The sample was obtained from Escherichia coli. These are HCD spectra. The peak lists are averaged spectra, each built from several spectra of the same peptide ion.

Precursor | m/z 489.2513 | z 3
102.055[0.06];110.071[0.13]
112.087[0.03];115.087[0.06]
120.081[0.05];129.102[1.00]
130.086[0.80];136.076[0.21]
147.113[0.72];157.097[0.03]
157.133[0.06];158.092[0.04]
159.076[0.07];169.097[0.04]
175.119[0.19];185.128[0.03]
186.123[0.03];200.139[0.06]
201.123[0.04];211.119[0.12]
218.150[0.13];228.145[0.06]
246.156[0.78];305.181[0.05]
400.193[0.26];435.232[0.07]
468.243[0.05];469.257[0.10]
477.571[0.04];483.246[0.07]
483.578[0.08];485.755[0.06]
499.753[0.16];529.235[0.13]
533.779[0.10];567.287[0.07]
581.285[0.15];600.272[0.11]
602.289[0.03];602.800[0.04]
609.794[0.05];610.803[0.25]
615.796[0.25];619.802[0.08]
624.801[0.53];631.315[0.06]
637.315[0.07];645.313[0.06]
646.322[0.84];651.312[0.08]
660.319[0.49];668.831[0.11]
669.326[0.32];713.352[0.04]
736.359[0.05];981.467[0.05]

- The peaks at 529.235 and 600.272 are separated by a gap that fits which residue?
  They sit 71.037 apart, and that matches alanine (A) (residue mass 71.037).

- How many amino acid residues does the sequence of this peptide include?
  13 residues.

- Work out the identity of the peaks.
  147.113 y(1) +K | 218.150 y(2) +A | 305.181 y(3) +S | 468.243 y(4) +Y | 469.257 y(8)^2 | 533.779 y(9)^2 +E | 619.802 y(11)^2 +GD | 228.145 b(2) +AR | 400.193 b(4) +GD | 529.235 b(5) +E | 600.272 b(6) +A | 713.352 b(7) +L | 435.232 b(8)^2 +R | 499.753 b(9)^2 +E | 581.285 b(10)^2 +Y | 624.801 b(11)^2 +S | 660.319 b(12)^2 +A | 129.102 y(1)-18 | 130.086 y(1)-17 | 200.139 y(2)-18 | 201.123 y(2)-17 | 736.359 y(6)-17 | 610.803 y(11)-18^2 | 211.119 b(2)-17 | 981.467 b(9)-17 | 615.796 b(11)-18^2 | 651.312 b(12)-18^2 | 483.246 p-18^3 | 483.578 p-17^3 | 157.133 internal AL-28 | 159.076 internal SA | 185.128 internal AL | 102.055 immonium E | 112.087 immonium R-17 | 136.076 immonium Y

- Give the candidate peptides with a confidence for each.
  ARGDEALREYSAK (prob. 0.99)

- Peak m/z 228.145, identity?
  The ion b(2) accounts for m/z 228.145: the first 2 residues (AR), charge 1+.